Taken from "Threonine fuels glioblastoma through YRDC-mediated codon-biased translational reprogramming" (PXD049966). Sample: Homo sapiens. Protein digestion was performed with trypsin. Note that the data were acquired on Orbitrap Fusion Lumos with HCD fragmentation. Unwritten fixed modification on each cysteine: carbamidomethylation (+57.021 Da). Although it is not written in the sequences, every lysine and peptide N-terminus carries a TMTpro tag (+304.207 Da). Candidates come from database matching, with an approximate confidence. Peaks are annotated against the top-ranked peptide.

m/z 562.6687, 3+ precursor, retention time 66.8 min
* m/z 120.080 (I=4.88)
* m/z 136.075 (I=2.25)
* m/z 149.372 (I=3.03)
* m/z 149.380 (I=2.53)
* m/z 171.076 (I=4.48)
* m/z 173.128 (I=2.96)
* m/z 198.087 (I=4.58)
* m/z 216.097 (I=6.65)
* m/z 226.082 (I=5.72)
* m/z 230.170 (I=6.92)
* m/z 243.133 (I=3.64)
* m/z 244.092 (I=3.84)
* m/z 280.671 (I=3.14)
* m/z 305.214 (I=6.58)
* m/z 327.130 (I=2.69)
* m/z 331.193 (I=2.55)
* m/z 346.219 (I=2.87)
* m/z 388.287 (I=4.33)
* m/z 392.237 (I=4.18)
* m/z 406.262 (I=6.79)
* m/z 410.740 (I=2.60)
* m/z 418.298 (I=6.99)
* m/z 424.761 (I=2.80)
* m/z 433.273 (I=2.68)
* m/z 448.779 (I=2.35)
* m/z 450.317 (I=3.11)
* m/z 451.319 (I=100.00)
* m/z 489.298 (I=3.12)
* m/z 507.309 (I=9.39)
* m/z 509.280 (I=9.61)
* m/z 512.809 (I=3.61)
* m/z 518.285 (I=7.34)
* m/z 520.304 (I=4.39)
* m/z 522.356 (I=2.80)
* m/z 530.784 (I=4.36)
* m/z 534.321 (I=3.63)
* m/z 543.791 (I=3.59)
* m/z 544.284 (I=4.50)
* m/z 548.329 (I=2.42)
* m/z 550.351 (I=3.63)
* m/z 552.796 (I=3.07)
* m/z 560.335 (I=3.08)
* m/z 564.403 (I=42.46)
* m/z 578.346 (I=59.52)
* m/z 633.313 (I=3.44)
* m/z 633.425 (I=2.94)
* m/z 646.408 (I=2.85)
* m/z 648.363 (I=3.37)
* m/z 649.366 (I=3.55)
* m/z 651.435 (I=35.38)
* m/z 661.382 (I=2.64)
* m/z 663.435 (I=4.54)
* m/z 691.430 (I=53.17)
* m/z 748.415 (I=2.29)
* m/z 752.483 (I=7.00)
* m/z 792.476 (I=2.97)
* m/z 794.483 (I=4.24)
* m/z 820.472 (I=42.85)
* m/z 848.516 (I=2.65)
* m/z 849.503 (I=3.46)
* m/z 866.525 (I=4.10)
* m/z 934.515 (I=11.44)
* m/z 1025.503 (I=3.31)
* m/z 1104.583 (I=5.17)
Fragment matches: 451.32 is y1 +K | 564.40 is y2 +I | 651.44 is y3 +S | 752.48 is y4 +T | 866.53 is y5 +N | 406.26 is b1 +T | 507.31 is b2 +T | 578.35 is b3 +A | 691.43 is b4 +L | 820.47 is b5 +E | 934.52 is b6 +N | 633.43 is y3-18 | 848.52 is y5-18 | 849.50 is y5-17 | 424.76 is y5-18(2+) | 489.30 is b2-18 | 560.34 is b3-18 | 1104.58 is b8-18 | 550.35 is a3 | 663.44 is a4 | 792.48 is a5 | 198.09 is internal NT-18 | 216.10 is internal NT | 226.08 is internal EN-18 | 243.13 is internal LE | 244.09 is internal EN | 305.21 is whole tag
Possible sequences:
#1 TTALENTSIK [0.99]
Molecular formula: C61[13C]14H130N14[15N]4O24 | Cleavages seen: 9 of 9 | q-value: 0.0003 | Protein: Microtubule-associated serine/threonine-protein kinase 3 (MAST3, O60307) | Residues: 1034-1043 | Protein's organism: Homo sapiens | Order not shown by the fragments: none